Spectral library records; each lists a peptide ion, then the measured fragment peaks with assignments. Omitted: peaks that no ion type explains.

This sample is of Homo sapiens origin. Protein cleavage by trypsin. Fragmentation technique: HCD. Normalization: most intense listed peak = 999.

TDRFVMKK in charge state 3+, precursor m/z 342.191
[
• 101.107/21 imm. K
• 104.053/63 imm. M
• 120.080/256 imm. F
• 129.102/999 y1-H2O
• 130.086/264 y1-NH3
• 147.112/340 y1
• 189.085/19 a2
• 203.626/16 y3 2+
• 257.196/37 y2-H2O
• 275.206/123 y2
• 336.186/90 p-H2O 3+
• 355.170/75 b3-H2O
• 373.180/157 b3
• 396.234/17 y6-NH3 2+
• 404.745/77 y6 2+
• 406.246/217 y3
• 453.251/37 y7-H2O 2+
• 453.747/45 y7-NH3 2+
• 462.258/309 y7 2+
• 492.254/50 a4
• 502.239/92 b4-H2O
• 505.312/22 y4
• 518.271/78 internal DRFV
• 520.250/131 b4
• 591.320/21 a5
• 619.317/61 b5
]
Chance of being right: 99%

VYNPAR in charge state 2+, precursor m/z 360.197
[
• 136.077/999 imm. Y
• 157.109/12 y1-H2O
• 158.093/46 y1-NH3
• 169.098/28 internal PA
• 175.120/396 y1
• 212.105/75 internal NP
• 229.131/15 y4 2+
• 235.145/644 a2
• 246.158/33 y2
• 263.140/81 b2
• 278.116/53 internal YN
• 283.143/12 internal NPA
• 325.201/36 y3-H2O
• 326.183/105 y3-NH3
• 343.211/424 y3
• 439.244/38 y4-H2O
• 440.228/262 y4-NH3
• 457.254/868 y4
• 620.318/275 y5
]
Chance of being right: 99%

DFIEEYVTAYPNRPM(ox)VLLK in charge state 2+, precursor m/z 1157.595
[
• 129.102/47 y1-H2O
• 136.076/48 imm. Y
• 147.113/89 y1
• 235.108/177 a2
• 243.134/102 internal IE
• 259.093/102 internal EE
• 260.197/127 y2
• 263.103/346 b2
• 372.177/99 internal IEE
• 373.281/78 y3
• 376.188/244 b3
• 422.156/105 internal EEY
• 505.230/220 b4
• 606.278/70 a5
• 616.259/50 b5-H2O
• 634.273/422 b5
• 716.439/66 y6
• 769.339/79 a6
• 779.324/53 b6-H2O
• 797.336/365 b6
• 840.964/78 y14 2+
• 868.404/55 a7
• 896.403/227 b7
• 905.483/54 y15 2+
• 970.002/55 y16 2+
• 970.503/87 y16 2+ isotope
• 979.445/80 b8-H2O
• 997.446/91 b8
• 1019.638/405 y9-CH4SO
• 1026.546/50 y17 2+
• 1050.478/179 b9-H2O
• 1066.616/63 y9-NH3
• 1083.635/766 y9
• 1125.595/656 p-CH4SO 2+
• 1126.097/999 p-CH4SO 2+ isotope
• 1148.599/57 p-H2O 2+
• 1149.088/91 p-NH3 2+
• 1182.702/242 y10-CH4SO
• 1231.545/62 b10
• 1246.700/381 y10
• 1253.737/148 y11-CH4SO
• 1317.739/269 y11
• 1354.785/352 y12-CH4SO
• 1418.785/470 y12
• 1453.859/154 y13-CH4SO
• 1517.851/210 y13
• 1598.757/61 b13
• 1616.925/87 y14-CH4SO
• 1680.919/102 y14
]
Chance of being right: 99%

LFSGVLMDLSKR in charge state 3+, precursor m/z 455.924
[
• 104.053/43 imm. M
• 120.081/999 imm. F
• 129.102/124 internal GV-CO
• 145.060/39 internal SG
• 157.097/28 internal GV
• 173.128/30 internal LS-CO
• 175.118/146 y1
• 185.164/67 internal VL-CO
• 201.124/34 internal LS
• 207.112/53 internal FS-CO
• 213.159/66 internal VL
• 216.133/33 internal SK
• 233.164/517 a2
• 235.107/47 internal FS
• 244.129/312 internal SGV
• 261.159/107 b2
• 270.180/27 internal GVL
• 274.118/72 internal FSG-H2O
• 292.128/42 internal FSG
• 303.215/26 y2
• 329.218/26 internal LSK
• 357.213/65 internal SGVL
• 360.158/27 internal LMD
• 375.202/53 y6 2+
• 390.245/94 y3
• 391.197/34 internal FSGV
• 431.743/180 y7 2+
• 481.279/40 y8 2+
• 503.329/209 y4
• 509.788/75 y9 2+
• 553.304/221 y10 2+
• 617.832/35 y11-H2O 2+
• 618.356/419 y5
• 626.838/71 y11 2+
• 749.395/599 y6
• 862.479/479 y7
• 961.549/29 y8
• 1018.573/57 y9
• 1105.605/25 y10
]
Chance of being right: 99%